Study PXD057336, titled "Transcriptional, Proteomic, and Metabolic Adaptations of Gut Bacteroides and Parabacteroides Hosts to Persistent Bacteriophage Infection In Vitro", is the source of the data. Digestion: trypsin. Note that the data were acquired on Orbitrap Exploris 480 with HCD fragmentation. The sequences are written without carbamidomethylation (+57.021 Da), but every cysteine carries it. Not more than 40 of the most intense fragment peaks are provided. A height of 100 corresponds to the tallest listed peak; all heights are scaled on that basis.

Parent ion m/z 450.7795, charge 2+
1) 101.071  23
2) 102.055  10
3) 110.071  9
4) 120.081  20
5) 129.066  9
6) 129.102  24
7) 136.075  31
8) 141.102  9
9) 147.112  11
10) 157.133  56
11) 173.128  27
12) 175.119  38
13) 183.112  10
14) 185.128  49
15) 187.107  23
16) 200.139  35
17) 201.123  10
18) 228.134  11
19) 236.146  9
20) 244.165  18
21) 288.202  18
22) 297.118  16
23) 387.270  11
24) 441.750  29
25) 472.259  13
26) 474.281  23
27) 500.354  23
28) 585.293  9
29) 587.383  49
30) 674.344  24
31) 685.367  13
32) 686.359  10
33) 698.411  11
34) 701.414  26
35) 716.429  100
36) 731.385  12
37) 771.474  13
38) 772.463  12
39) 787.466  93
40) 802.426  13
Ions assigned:
102.055  imm E
157.133  a2
173.128  int. SL-CO
175.119  y1
183.112  int. SL-H2O
185.128  b2
201.123  int. SL
288.202  y2
387.270  y3
500.354  y4
587.383  y5
698.411  y6-H2O
716.429  y6
787.466  y7
Possible identities:
1) IAESLVLR (prob. 0.99)
Theoretical neutral mass: 899.5440 Da
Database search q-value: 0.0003
Source protein: D-alanine--D-alanine ligase (ddl, A0AB37M5Z0)
Position in protein: 131-138
Organism: Bacteroides intestinalis
Order not shown by the fragments: none